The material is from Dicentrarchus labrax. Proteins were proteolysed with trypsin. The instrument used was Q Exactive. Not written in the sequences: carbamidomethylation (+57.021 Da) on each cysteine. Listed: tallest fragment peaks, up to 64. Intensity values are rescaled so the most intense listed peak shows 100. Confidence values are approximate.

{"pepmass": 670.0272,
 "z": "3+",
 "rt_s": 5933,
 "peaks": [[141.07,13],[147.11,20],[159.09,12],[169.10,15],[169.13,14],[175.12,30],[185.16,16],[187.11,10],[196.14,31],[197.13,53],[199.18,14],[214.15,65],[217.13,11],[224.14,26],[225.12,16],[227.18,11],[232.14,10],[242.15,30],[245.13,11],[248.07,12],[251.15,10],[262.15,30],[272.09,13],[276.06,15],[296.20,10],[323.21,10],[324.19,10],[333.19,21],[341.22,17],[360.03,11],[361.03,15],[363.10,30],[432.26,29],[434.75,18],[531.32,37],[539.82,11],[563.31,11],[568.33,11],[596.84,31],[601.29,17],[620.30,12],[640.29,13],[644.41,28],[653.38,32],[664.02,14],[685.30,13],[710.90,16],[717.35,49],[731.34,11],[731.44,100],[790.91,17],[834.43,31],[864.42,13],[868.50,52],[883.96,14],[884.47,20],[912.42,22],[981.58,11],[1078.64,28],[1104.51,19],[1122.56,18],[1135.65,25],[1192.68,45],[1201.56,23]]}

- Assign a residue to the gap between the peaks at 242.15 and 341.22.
  Observed difference: 99.07. Matching residue: valine (V). Residue mass: 99.07.

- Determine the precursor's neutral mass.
  2007.060 Da, which is the difference m/z − 1.00728 multiplied by 3.

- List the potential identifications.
  QLVSCDLGGPLHSLVVTGR
Certainty: very strong, 99%
Other possibilities: none

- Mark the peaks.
  y(1) 175.12
y(2) 232.14
y(3) 333.19
y(4) 432.26
y(5) 531.32
y(6) 644.41
y(7) 731.44
y(8) 868.50
y(8)^2 434.75
y(9) 981.58
y(10) 1078.64
y(10)^2 539.82
y(11) 1135.65
y(11)^2 568.33
y(12) 1192.68
y(12)^2 596.84
y(13)^2 653.38
y(14)^2 710.90
y(15)^2 790.91
y(16)^2 834.43
y(17)^2 883.96
b(2) 242.15
b(3) 341.22
b(2)-H2O 224.14
b(2)-NH3 225.12
b(3)-H2O 323.21
b(3)-NH3 324.19
b(6)-H2O 685.30
b(9)-H2O 912.42
b(11)-H2O 1122.56
a(2) 214.15
precursor-H2O^3 664.02
internal-VS-H2O 169.10
internal-VS 187.11
internal-SC 248.07
internal-LH 251.15
internal-CD 276.06
internal-SCD 363.10
y(17)^2+i 884.47

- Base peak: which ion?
  m/z 731.44 is assigned as y(7), that is, the last 7 residues (SLVVTGR), charge 1+.

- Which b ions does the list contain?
  b2 and b3.

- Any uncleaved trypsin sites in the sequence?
  Count: 0.

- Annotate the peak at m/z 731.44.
  Ion: y(7). m/z: 731.44. Corresponds to the last 7 residues (SLVVTGR), charge 1+.